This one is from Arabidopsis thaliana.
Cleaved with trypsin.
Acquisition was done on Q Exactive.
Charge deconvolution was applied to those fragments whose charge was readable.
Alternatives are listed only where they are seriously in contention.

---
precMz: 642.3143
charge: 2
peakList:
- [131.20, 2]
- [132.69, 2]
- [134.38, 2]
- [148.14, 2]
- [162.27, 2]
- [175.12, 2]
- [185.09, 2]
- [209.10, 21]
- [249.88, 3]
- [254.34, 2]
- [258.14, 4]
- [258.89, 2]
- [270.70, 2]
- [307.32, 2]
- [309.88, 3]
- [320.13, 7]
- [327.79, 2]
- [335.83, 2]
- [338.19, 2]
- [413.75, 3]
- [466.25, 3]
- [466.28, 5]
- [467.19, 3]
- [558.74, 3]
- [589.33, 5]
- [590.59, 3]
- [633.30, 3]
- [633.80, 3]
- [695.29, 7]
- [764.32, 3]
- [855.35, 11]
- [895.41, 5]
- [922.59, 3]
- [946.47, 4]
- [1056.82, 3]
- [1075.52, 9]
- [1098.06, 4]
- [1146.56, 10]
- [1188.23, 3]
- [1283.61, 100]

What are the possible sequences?
HAEEVESINQK
Certainty: confident, 99%

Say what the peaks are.
1283.61 [parent]; 209.10 [b2]; 1146.56 [y10]; 1075.52 [y9]; 695.29 [b6]; 320.13 [b3-H2O]; 895.41 [b8]; 589.33 [y5]; 258.14 [y2-NH3]; 946.47 [y8]; 764.32 [b7-H2O]; 633.80 [parent-NH3²⁺]; 633.30 [parent-H2O²⁺]; 467.19 [b4]